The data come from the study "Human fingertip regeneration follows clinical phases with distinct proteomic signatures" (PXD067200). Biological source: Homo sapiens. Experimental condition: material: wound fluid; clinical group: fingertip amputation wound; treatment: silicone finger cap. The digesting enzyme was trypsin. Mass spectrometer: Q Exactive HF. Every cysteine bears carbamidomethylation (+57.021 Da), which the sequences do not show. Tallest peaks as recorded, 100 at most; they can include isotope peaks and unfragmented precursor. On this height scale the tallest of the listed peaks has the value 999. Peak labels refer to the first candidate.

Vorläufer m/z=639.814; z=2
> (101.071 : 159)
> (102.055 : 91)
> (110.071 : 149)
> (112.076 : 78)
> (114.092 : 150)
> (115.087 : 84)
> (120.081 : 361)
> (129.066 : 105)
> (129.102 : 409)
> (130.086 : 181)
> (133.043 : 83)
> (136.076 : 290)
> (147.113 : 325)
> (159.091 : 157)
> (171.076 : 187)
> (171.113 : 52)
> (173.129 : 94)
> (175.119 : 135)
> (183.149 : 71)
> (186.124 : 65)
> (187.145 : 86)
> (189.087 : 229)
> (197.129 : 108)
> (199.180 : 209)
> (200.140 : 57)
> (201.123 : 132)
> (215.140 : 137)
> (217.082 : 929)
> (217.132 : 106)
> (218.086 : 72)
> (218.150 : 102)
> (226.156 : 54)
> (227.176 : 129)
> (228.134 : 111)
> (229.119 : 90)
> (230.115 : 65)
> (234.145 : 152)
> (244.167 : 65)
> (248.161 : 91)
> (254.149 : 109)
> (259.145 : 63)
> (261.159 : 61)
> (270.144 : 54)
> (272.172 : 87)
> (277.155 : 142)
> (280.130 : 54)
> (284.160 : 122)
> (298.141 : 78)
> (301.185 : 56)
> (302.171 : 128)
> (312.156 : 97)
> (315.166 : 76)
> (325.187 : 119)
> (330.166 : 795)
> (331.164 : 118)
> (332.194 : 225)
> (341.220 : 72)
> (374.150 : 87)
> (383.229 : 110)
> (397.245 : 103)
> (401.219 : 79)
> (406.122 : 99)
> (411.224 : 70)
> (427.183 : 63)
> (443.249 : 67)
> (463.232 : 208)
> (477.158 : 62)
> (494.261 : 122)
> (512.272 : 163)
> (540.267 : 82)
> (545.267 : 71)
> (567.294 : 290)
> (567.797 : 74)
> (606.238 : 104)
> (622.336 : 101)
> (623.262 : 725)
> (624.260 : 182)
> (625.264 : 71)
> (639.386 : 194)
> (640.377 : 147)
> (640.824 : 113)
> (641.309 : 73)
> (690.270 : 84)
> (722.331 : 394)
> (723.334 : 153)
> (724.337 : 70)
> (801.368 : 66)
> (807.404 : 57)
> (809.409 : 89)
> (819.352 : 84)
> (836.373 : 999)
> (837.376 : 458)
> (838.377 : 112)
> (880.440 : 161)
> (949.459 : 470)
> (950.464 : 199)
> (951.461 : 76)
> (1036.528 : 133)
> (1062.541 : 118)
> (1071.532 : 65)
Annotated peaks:
  129.102 y1-H2O
  130.086 y1-NH3
  133.043 Imm-C(cam)
  147.113 y1
  189.087 a2
  199.180 int(LL-CO)
  200.140 y2-H2O
  201.123 y2-NH3
  217.082 b2
  218.086 b2 isotope
  218.150 y2
  227.176 int(LL)
  228.134 int(LN)
  229.119 int(DL)
  302.171 a3
  312.156 b3-H2O
  315.166 y3-NH3
  330.166 b3
  332.194 y3
  341.220 int(LLN)
  374.150 int(NVC)
  406.122 int(CMN)
  443.249 b4
  463.232 y4
  477.158 int(CMNA)
  540.267 b5-NH3
  606.238 y5-NH3
  623.262 y5
  624.260 y5 isotope
  625.264 y5 2nd isotope
  722.331 y6
  723.334 y6 isotope
  724.337 y6 2nd isotope
  819.352 y7-NH3
  836.373 y7
  837.376 y7 isotope
  838.377 y7 2nd isotope
  949.459 y8
  950.464 y8 isotope
  951.461 y8 2nd isotope
  1062.541 y9
ID: TDLLNVCMNAK (99%)
Modifications: only the fixed ones | Elemental formula: C52H91N15O18S2 | Explained intensity: 58% | Cleavages seen: 9 of 10 | Source protein: Folate receptor gamma (FOLR3, P41439) | Protein positions: 31-41 | Species: Homo sapiens